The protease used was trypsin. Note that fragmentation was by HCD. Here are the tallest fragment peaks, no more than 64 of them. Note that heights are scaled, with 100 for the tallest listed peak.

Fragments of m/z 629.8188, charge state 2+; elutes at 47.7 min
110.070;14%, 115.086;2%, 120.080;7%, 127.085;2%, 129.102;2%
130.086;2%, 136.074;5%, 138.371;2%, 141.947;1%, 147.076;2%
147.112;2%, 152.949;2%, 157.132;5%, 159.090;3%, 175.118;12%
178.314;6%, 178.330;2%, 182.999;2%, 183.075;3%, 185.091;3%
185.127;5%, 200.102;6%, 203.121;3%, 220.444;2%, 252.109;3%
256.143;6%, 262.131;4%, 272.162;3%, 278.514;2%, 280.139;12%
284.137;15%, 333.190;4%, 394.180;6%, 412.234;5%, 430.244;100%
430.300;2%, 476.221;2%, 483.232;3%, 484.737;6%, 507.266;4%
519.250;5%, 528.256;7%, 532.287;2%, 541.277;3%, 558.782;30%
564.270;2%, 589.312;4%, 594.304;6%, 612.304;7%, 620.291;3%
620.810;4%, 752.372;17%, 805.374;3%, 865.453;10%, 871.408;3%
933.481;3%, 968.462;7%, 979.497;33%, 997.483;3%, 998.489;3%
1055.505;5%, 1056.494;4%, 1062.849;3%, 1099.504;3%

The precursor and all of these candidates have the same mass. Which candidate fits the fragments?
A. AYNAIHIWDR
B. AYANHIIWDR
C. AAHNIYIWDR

C; AAHNIYIWDR.

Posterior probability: 0.99
Assignments: [(175.118, "y1 +R"), (476.221, "y3 +WD"), (589.312, "y4 +I"), (752.372, "y5 +Y"), (865.453, "y6 +I"), (979.497, "y7 +N"), (558.782, "y8²⁺ +H"), (594.304, "y9²⁺ +A"), (280.139, "b3 +AAH"), (394.180, "b4 +N"), (507.266, "b5 +I"), (262.131, "b3-H2O"), (115.086, "a2"), (620.810, "prec-H2O²⁺"), (528.256, "internal-HNIY"), (110.070, "immonium H"), (136.074, "immonium Y"), (159.090, "immonium W")]